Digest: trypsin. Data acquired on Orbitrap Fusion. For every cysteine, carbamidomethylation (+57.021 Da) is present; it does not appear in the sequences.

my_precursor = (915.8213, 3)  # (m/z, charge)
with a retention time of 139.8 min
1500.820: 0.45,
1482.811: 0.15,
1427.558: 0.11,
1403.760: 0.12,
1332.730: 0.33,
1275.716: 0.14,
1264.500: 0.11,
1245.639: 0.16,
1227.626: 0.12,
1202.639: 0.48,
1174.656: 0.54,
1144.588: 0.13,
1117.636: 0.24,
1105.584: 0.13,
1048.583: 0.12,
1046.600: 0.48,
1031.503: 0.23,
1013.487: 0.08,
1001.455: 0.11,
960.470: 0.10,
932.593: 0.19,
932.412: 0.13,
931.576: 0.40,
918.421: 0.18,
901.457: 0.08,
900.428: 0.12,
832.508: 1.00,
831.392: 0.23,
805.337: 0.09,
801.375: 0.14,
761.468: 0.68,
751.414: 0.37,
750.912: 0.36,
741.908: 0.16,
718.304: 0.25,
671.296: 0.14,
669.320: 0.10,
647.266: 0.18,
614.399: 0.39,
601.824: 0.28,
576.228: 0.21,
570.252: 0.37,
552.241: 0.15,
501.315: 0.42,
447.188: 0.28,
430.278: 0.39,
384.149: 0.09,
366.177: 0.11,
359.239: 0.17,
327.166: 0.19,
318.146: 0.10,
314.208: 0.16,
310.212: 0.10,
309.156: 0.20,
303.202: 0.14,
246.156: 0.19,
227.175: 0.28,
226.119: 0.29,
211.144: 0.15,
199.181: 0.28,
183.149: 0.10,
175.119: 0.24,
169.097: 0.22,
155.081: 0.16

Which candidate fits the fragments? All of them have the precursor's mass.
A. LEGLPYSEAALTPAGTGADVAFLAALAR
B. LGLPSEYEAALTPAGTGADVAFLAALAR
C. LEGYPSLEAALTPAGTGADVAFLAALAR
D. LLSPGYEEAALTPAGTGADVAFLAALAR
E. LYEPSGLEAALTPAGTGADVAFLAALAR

Candidate D, LLSPGYEEAALTPAGTGADVAFLAALAR. Ion types: b and y; matched: 21 for A, 21 for B, 21 for C, 23 for D and 21 for E.

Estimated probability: 99%
Annotation: y8 (832.51) | y7 (761.47) | y12 (1174.66) | y10 (1046.60) | y16 (1500.82) | y5 (501.32) | y9 (931.58) | y6 (614.40) | y4 (430.28) | y16++ isotope (751.41) | y16++ (750.91) | y14 (1332.73) | int. PAG (226.12) | a2 (199.18) | b2 (227.18) | int. PGYE (447.19) | y11 (1117.64) | y1 (175.12) | b10 (1031.50) | int. PA (169.10) | int. PGYEE (576.23) | int. TPAG (327.17) | y2 (246.16) | int. PGYEEA (647.27) | y3 (359.24) | int. PG (155.08) | b12 (1245.64) | y16-H2O++ (741.91) | b3 (314.21) | y16-H2O (1482.81) | y13 (1275.72) | b11 (1144.59) | b12-H2O (1227.63) | y15 (1403.76) | b9 (960.47) | int. PGY (318.15) | b10-H2O (1013.49)
Probable co-eluting peptide: VDGEAFEGGSAEDYPLVLGSNSFIPGFEEQLVGVK (4+), giving y3 (303.20) | b8 (805.34) | y10 (1105.58) | y11 (1202.64) | b13 (1264.50) | b14 (1427.56)